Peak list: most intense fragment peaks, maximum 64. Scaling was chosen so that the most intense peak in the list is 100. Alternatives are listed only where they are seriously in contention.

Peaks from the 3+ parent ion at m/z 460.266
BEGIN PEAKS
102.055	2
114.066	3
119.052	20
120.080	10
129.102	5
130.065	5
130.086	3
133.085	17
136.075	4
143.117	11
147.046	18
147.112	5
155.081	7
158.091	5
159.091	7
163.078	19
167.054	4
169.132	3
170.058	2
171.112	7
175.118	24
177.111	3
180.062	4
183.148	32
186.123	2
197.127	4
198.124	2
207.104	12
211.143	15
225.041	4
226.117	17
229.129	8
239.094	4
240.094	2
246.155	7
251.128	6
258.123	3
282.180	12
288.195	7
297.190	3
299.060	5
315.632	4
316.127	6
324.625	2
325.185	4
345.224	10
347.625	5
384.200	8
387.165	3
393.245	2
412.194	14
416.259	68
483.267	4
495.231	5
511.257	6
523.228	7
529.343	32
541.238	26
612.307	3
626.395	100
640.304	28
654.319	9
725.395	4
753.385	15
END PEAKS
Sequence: VPGAWEIPLAVAR
Certainty: near certain
PTMs: none; Molecular formula: C65H103N17O16; Theoretical neutral mass: 1377.7769 Da; Matched intensity: 72%; Precursor neutral mass: 1377.776 Da
What each peak is: 626.395 y6 | 416.259 y4 | 529.343 y5 | 183.148 internal IP-CO | 640.304 b6 | 541.238 internal PGAWE | 175.118 y1 | 226.117 internal PGA | 211.143 internal IP | 753.385 b7 | 412.194 internal PGAW | 282.180 internal PLA | 143.117 internal AV-CO | 345.224 y3 | 654.319 internal PGAWEI | 229.129 y2-NH3 | 171.112 internal AV | 159.091 imm. W | 155.081 internal PG | 246.155 y2 | 316.127 internal WE | 511.257 b5 | 158.091 y1-NH3 | 325.185 b4 | 483.267 a5 | 725.395 a7 | 197.127 b2 | 612.307 a6 | 297.190 a4 | 387.165 internal AWE | 169.132 a2 | 258.123 internal AW | 102.055 imm. E

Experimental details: Proteins were proteolysed with trypsin. Instrument used: Q Exactive. Peaks come from MaxQuant's processed lists, in which most multiply charged fragments are given as 1+.